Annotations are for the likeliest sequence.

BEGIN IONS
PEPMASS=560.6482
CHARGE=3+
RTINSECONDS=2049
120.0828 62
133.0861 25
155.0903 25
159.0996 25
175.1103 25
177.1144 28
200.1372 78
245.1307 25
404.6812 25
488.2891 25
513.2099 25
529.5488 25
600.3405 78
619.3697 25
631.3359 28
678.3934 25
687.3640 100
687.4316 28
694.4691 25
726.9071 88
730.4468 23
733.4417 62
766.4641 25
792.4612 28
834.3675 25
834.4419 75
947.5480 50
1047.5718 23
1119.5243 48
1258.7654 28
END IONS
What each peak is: y6 (600.3405), y7 +S (687.3640), y8 +F (834.4419), y13^2+ (678.3934), y14^2+ +P (726.9071), b7 (733.4417), a2 (200.1372), imm. F (120.0828)
Peptide: NLPPPTLLFSPGLGEK
Posterior probability: 90%
PTMs: none
Bond coverage: 6 of 15
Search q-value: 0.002
Neutral mass: 1678.923 Da
Stretches of unproven order: N1-L2, P4-L7, P11-K16

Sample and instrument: The sample was sourced from Opisthorchis viverrini. Sample details: material: extracellular vesicles pelleting at 15,000 g (microvesicles); extract: EV cargo (luminal) proteins. For digestion, trypsin was used. Measured on TripleTOF 6600.